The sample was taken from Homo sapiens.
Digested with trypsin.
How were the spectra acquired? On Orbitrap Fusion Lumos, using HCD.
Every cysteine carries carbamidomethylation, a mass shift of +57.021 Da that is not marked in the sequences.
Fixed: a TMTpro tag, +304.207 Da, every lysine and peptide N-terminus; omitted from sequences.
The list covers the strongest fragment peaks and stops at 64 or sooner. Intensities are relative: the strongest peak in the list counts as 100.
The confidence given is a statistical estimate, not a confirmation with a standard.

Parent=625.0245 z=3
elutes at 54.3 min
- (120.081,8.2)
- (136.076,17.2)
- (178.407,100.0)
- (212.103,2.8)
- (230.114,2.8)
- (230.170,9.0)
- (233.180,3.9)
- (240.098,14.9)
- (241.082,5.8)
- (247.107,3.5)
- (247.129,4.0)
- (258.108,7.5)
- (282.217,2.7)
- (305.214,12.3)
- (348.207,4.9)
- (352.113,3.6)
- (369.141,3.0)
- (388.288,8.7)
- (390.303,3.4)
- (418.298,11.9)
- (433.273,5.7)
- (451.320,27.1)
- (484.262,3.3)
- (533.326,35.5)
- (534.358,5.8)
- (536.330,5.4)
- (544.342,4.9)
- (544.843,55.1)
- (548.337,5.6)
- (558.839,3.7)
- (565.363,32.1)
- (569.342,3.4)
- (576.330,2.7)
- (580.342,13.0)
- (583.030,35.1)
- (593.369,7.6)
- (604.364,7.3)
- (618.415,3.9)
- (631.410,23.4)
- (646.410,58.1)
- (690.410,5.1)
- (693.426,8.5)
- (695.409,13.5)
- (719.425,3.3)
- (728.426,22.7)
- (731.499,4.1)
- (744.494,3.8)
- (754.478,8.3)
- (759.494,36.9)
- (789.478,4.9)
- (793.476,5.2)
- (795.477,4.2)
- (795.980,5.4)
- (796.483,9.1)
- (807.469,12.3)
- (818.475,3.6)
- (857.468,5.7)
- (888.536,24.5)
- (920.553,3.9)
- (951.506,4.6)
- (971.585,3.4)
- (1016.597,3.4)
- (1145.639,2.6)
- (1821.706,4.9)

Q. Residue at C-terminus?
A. K, lysine.

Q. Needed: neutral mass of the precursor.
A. 1872.052 Da [(m/z − 1.00728) × 3].

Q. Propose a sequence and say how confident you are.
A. LDLLEQEYNK
Chance of being right: 99%

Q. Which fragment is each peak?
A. y1 (451.320), y2 (565.363), y3 (728.426), y4 (857.468), b1 (418.298), b2 (533.326), b3 (646.410), b4 (759.494), b5 (888.536), b6 (1016.597), b7 (1145.639), y2-NH3 (548.337), y5-H2O^2+ (484.262), a1 (390.303), a3 (618.415), a4 (731.499), Y immonium (136.076), cleaved tag (305.214)